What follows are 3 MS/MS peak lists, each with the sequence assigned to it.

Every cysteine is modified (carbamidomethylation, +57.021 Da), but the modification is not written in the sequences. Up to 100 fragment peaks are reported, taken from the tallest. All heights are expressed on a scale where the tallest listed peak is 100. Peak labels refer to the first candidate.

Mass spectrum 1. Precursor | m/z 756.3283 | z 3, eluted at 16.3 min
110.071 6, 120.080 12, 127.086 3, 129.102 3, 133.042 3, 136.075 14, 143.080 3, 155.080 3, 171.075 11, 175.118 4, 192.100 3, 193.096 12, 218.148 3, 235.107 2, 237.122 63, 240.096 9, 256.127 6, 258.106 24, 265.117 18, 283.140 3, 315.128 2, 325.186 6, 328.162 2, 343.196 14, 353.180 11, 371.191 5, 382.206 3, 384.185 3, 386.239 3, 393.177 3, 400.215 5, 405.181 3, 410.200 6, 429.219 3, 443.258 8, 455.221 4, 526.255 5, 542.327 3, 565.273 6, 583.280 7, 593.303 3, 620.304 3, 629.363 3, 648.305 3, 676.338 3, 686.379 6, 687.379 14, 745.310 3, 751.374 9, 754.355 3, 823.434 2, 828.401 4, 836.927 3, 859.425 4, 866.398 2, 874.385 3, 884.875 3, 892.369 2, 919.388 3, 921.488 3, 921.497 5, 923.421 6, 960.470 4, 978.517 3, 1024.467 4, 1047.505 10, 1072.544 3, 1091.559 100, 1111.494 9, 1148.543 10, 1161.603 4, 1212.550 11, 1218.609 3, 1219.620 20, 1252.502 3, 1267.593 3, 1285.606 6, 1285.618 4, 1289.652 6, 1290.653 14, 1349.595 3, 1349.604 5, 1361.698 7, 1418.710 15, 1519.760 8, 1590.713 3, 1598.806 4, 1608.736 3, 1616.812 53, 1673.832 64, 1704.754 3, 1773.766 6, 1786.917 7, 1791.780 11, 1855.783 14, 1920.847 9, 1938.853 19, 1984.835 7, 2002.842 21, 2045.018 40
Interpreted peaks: 175.118 = y1 +R; 593.303 = y5; 751.374 = y7 +GT; 866.398 = y8 +D; 923.421 = y9 +G; 1024.467 = y10 +T; 1111.494 = y11 +S; 1212.550 = y12 +T; 1349.604 = y13 +H; 1608.736 = y16 +TSA; 884.875 = y17(2+) +C; 1855.783 = y18 +S; 2002.842 = y19 +F; 265.117 = b2 +TY; 676.338 = y6-H2O; 687.379 = y7-CH4SO; 859.425 = y9-CH4SO; 960.470 = y10-CH4SO; 1047.505 = y11-CH4SO; 1148.543 = y12-CH4SO; 1285.606 = y13-CH4SO; 1590.713 = y16-H2O; 1704.754 = y17-CH4SO; 1791.780 = y18-CH4SO; 919.388 = y18-H2O(2+); 1938.853 = y19-CH4SO; 1984.835 = y19-H2O; 237.122 = a2; 384.185 = a3; 110.071 = Imm-H; 120.080 = Imm-F; 133.042 = Imm-C(cam); 136.075 = Imm-Y
Candidates, best first:
1) TYFSCTSAHTSTGDGTAM[+15.9949]VTR | 99%

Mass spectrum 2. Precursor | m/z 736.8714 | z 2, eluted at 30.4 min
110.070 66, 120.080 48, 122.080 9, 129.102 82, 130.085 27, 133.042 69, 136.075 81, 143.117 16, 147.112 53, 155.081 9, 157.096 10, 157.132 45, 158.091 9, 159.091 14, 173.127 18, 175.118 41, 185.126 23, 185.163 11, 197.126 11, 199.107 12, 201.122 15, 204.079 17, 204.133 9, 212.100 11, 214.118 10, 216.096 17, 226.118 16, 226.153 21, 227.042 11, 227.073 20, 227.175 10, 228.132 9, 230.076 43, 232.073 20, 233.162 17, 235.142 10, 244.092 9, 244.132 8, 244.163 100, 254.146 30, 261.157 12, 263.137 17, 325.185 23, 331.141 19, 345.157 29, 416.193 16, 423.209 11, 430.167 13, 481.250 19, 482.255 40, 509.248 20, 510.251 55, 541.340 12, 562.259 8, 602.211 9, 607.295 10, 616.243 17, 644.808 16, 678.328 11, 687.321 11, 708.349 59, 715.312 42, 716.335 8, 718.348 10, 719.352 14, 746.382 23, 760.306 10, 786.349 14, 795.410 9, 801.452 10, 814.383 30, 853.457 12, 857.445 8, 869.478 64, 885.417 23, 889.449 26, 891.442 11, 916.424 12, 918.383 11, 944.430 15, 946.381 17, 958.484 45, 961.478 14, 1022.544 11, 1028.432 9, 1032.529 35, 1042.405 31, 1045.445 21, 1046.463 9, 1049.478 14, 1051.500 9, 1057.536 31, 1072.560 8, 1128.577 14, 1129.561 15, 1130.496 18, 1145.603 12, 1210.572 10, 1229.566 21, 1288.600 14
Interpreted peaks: 147.112 = y1 +K; 244.163 = y2 +P; 795.410 = y6; 1057.536 = y8 +VY; 1128.577 = y9 +A; 1288.600 = y10 +C; 644.808 = y10(2+); 185.126 = b2 +AL; 345.157 = b3 +C; 416.193 = b4 +A; 678.328 = b6 +VY; 944.430 = b8 +EH; 1130.496 = b9 +W; 1229.566 = b10 +V; 129.102 = y1-H2O; 130.085 = y1-NH3; 226.153 = y2-H2O; 157.132 = a2; 916.424 = a8; 331.141 = internal-CAV; 423.209 = internal-HWV; 430.167 = internal-YEH; 616.243 = internal-YEHW; 110.070 = Imm-H; 133.042 = Imm-C(cam); 136.075 = Imm-Y; 159.091 = Imm-W
Candidates, best first:
1) ALCAVYEHWVPK | 99%

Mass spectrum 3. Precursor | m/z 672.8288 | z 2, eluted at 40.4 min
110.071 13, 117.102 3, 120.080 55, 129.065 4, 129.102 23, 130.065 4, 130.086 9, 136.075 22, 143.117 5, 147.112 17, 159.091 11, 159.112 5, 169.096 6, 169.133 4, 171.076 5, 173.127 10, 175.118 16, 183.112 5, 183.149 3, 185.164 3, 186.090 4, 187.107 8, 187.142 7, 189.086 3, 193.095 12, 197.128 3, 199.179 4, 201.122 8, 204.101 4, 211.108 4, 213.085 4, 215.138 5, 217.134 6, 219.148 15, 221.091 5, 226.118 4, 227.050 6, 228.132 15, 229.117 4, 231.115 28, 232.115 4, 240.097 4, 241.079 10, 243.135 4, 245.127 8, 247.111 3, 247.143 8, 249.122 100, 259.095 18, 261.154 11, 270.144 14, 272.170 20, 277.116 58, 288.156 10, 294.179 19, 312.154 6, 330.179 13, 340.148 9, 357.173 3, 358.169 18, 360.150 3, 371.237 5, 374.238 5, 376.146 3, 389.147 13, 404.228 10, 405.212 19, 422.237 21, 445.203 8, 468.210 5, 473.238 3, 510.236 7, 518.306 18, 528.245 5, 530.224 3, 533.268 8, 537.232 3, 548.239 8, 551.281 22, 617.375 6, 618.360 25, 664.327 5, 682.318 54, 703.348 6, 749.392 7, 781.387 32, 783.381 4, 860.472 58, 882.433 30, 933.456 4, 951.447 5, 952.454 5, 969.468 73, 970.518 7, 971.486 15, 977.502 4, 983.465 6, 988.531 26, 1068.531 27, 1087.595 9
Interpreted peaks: 147.112 = y1 +K; 294.179 = y2 +F; 422.237 = y3 +Q; 551.281 = y4 +E; 682.318 = y5 +M; 781.387 = y6 +V; 882.433 = y7 +T; 969.468 = y8 +S; 1068.531 = y9 +V; 277.116 = b2 +EF; 129.102 = y1-H2O; 130.086 = y1-NH3; 404.228 = y3-H2O; 405.212 = y3-NH3; 533.268 = y4-H2O; 951.447 = y8-H2O; 445.203 = b4-H2O; 249.122 = a2; 159.112 = internal-VS-CO; 169.096 = internal-VS-H2O; 171.076 = internal-ST-H2O; 173.127 = internal-TV-CO; 183.112 = internal-TV-H2O; 187.107 = internal-VS; 189.086 = internal-ST; 201.122 = internal-TV; 219.148 = internal-FV-CO; 231.115 = internal-VM; 247.143 = internal-FV; 270.144 = internal-VST-H2O; 288.156 = internal-VST; 389.147 = internal-MEQ; 120.080 = Imm-F; 952.454 = y8-H2O 13C
Candidates, best first:
1) EFVSTVMEQFK | 99%

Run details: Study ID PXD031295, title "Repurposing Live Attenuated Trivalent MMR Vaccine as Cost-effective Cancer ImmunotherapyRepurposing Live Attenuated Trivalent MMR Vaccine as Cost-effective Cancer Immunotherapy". Taxonomy: Mus musculus. Experimental condition: strain: Hepa 1-6 syngeneic tumor; material: tumor tissue, formalin-fixed paraffin-embedded. The proteins underwent trypsin digestion. For these measurements the instrument was Orbitrap Exploris 480.